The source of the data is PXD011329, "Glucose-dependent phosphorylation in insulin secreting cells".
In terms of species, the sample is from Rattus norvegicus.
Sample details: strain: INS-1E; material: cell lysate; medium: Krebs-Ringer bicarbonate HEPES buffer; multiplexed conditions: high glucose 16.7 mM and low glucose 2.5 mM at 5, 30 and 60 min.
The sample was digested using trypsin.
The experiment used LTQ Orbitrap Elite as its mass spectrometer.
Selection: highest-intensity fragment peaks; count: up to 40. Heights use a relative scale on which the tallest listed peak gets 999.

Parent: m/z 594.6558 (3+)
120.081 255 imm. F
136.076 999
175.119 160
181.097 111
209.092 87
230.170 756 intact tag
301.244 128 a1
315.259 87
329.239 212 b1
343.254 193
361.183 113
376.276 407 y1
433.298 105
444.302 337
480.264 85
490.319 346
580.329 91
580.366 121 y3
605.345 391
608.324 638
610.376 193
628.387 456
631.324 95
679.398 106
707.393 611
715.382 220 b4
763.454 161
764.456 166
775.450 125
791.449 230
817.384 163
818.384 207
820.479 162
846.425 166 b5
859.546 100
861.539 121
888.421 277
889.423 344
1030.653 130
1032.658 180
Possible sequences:
- (tmt)-VQEEMLNEGFK(tmt) (confidence 0.99)
Modifications: a TMT 6/10/11-plex tag on the N-terminus and a TMT 6/10/11-plex tag on K11
Elemental formula: C73[13C]8H130N16[15N]2O24S
Calculated mass: 1780.9435 Da
Precursor mass error: +1.2 ppm
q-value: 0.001
Protein match: RCG28487 (Gbp7, A6HW64)
Organism: Rattus norvegicus
Order taken from the database: Q2-E4, L6-E8, G9-F10